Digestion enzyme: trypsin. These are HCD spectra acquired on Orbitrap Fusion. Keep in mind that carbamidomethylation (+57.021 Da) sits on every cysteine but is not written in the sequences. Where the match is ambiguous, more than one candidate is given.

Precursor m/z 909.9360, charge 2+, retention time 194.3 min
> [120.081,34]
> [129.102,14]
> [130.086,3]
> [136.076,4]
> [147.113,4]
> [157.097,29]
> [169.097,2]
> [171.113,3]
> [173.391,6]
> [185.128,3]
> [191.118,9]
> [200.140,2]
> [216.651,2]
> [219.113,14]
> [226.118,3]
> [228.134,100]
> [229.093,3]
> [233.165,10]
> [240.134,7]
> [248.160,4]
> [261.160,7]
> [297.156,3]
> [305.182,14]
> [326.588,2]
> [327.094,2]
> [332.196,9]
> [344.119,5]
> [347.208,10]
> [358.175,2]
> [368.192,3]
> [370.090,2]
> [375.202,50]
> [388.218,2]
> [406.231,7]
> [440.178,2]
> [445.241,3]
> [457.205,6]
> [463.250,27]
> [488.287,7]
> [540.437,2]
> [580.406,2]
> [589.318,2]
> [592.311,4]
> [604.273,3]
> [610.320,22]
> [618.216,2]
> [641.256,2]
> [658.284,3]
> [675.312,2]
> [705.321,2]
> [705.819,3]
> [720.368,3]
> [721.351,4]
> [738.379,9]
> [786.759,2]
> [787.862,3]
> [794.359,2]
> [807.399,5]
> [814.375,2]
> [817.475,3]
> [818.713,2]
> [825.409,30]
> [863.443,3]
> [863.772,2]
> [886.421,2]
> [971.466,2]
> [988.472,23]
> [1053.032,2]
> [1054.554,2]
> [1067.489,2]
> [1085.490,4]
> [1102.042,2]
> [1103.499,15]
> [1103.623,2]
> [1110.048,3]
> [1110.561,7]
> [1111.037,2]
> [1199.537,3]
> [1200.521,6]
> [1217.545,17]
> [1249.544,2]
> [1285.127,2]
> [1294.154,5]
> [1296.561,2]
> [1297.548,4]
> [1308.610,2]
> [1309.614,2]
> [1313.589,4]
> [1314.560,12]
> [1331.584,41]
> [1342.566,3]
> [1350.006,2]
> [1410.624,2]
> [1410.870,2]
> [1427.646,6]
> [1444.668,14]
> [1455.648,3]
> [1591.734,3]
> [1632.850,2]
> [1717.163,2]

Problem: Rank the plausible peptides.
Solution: {"[Carbamyl]-LAFLNNDYSQFGTGTK": "85%", "something else": "15%"}

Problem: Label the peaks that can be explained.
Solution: 120.081 [Imm-F], 129.102 [a(1)], 130.086 [y(1)-NH3], 136.076 [Imm-Y], 147.113 [y(1)], 157.097 [b(1)], 191.118 [int AF-CO], 200.140 [a(2)], 219.113 [int AF], 228.134 [b(2)], 229.093 [int NN], 233.165 [int FL-CO], 248.160 [y(2)], 261.160 [int FL], 305.182 [y(3)], 332.196 [int AFL], 344.119 [int NND], 347.208 [a(3)], 375.202 [b(3)], 388.218 [y(4)-H2O], 406.231 [y(4)], 445.241 [y(5)-H2O], 457.205 [int LNND], 463.250 [y(5)], 488.287 [b(4)], 592.311 [y(6)-H2O], 610.320 [y(6)], 720.368 [y(7)-H2O], 721.351 [y(7)-NH3], 738.379 [y(7)], 787.862 [y(14)-NH3²⁺], 807.399 [y(8)-H2O], 814.375 [b(7)-NH3], 825.409 [y(8)], 988.472 [y(9)], 1085.490 [y(10)-H2O], 1103.499 [y(10)], 1199.537 [y(11)-H2O], 1200.521 [y(11)-NH3], 1217.545 [y(11)], 1314.560 [y(12)-NH3], 1331.584 [y(12)], 1427.646 [y(13)-NH3], 1444.668 [y(13)], 1591.734 [y(14)]

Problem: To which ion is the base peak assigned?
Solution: The peak at m/z 228.134 is b(2): the first 2 residues (LA), charge 1+.